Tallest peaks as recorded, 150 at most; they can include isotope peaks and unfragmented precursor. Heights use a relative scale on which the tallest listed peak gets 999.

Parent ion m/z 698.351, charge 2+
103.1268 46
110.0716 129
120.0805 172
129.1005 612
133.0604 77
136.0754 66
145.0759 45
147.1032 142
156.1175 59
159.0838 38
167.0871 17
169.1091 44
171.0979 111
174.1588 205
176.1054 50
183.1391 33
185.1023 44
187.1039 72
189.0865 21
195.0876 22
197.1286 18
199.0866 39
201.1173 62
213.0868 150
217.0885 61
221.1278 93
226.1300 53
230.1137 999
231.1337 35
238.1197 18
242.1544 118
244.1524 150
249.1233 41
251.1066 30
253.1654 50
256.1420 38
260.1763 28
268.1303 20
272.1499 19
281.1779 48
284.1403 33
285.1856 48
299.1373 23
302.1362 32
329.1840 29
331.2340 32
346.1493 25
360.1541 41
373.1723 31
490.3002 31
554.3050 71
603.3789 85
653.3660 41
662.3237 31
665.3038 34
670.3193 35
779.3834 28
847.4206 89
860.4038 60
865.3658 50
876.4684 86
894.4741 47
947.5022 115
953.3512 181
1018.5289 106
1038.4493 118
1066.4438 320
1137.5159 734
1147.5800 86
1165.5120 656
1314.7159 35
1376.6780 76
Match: FTEAADETTVAIK (0.90)
Elemental formula: C61H98N14O23; Calculated mass: 1394.6929 Da; Explained intensity: 19%; Bond coverage: 6 of 12; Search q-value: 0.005; Residues whose order the peaks leave open: F1-T2, D6-T8, T9-V10, A11-K13
Fragment matches: 331.23 y3, 876.47 y8, 947.50 y9, 1018.53 y10, 1147.58 y11, 249.12 b2, 865.37 b8, 129.10 y1-H2O, 360.15 b3-H2O, 221.13 a2, 120.08 immonium F

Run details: Digestion of the proteins employed trypsin.